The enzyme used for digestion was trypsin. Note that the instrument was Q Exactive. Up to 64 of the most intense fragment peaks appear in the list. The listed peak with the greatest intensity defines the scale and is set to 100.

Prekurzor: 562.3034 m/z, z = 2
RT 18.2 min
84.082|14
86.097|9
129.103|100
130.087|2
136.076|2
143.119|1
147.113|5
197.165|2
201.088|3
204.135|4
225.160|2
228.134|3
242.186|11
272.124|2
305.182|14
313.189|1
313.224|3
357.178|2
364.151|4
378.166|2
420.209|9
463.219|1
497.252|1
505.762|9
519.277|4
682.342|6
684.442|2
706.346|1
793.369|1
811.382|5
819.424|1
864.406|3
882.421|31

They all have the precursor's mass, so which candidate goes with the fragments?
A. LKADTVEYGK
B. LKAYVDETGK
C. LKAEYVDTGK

(C)
Tally of matched b and y ions: 7 for A, 9 for B and 12 for C.

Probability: 99%
Identified fragments:
84.082: imm(K-17)
86.097: imm(L/I)
129.103: y1-18
130.087: y1-17
136.076: imm(Y)
147.113: y1
201.088: int(AE)
204.135: y2
225.160: b2-17
242.186: b2
305.182: y3
313.224: b3
364.151: int(AEY)
378.166: int(YVD)
420.209: y4
463.219: int(AEYV)
497.252: y9-17^2+
505.762: y9^2+
519.277: y5
682.342: y6
793.369: y7-18
811.382: y7
819.424: b7
864.406: y8-18
882.421: y8